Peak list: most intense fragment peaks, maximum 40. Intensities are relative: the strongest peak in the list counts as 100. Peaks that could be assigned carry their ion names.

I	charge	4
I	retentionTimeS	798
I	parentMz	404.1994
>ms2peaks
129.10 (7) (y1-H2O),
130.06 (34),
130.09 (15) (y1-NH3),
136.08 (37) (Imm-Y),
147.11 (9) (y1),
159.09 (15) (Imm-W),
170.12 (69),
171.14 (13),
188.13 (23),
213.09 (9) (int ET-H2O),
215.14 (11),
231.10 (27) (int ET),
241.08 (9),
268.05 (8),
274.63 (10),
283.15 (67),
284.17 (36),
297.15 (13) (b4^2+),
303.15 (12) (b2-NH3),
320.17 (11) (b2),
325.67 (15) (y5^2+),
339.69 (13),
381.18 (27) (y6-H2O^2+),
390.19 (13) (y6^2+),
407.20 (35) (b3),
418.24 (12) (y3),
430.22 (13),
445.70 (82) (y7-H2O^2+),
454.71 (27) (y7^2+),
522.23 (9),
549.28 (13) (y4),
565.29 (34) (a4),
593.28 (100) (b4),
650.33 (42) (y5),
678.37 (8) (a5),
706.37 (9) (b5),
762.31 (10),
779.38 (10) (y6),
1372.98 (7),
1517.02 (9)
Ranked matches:
1) YRSWIEETMRDK (99%)
PTMs: none; Formula: C70H108N20O22S; Calculated mass: 1612.7668 Da; Bonds covered: 9 of 11; From protein: Kallikrein-14 (KLK14, Q9P0G3); Neutral mass: 1612.768 Da

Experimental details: The sample was sourced from Homo sapiens. Proteins were cut into peptides with trypsin. Acquired with HCD fragmentation.